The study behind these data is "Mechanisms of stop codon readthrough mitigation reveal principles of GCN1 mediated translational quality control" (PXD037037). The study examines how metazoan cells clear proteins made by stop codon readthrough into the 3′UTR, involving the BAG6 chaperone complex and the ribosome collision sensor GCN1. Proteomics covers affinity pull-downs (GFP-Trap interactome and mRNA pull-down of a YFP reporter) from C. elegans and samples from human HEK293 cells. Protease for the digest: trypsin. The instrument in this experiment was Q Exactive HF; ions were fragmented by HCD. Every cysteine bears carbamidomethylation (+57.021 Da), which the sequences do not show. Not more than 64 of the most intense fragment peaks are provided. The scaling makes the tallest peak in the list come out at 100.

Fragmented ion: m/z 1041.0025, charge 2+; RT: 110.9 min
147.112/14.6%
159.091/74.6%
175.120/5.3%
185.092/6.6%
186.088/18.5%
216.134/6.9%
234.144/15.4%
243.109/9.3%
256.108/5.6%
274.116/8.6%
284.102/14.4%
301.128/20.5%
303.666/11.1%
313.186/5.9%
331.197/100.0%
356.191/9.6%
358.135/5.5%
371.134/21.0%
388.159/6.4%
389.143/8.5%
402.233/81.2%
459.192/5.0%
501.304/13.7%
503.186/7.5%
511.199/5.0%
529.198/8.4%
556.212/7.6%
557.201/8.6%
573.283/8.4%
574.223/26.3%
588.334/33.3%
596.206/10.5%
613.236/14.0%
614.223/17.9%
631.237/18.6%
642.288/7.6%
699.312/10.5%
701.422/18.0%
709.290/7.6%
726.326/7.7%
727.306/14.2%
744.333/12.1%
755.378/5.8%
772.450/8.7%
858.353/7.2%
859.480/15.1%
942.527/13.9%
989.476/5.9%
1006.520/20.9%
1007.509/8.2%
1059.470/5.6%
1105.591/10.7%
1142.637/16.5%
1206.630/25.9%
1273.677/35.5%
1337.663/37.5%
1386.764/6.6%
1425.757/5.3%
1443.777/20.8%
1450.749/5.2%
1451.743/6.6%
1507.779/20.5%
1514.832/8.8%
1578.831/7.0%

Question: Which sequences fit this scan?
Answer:
  DSWNAGIMTVM[Oxidation]SALSVAPSK - high

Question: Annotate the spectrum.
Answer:
147.112: y1
159.091: imm. W
185.092: int(PS)
186.088: int(NA)
216.134: y2-H2O
234.144: y2
243.109: int(NAG)
256.108: int(SW-H2O)
274.116: int(SW)
301.128: int(WN)
313.186: y3-H2O
331.197: y3
356.191: int(NAGI)
371.134: b3-H2O
388.159: int(SWN)
389.143: b3
402.233: y4
501.304: y5
503.186: b4
556.212: b5-H2O
557.201: b5-NH3
574.223: b5
588.334: y6
613.236: b6-H2O
614.223: b6-NH3
631.237: b6
701.422: y7
726.326: b7-H2O
727.306: b7-NH3
744.333: b7
772.450: y8
858.353: b8-NH3
859.480: y9
942.527: y10-CH4SO
1006.520: y10
1105.591: y11
1142.637: y12-CH4SO
1206.630: y12
1273.677: y13-CH4SO
1337.663: y13
1386.764: y14-CH4SO
1443.777: y15-CH4SO
1450.749: y14
1451.743: y14 isotope
1507.779: y15
1578.831: y16

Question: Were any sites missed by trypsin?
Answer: Zero.

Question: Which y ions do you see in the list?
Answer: y1, y2, y3, y4, y5, y6, y7, y8, y9, y10, y11, y12, y13, y14, y15 and y16.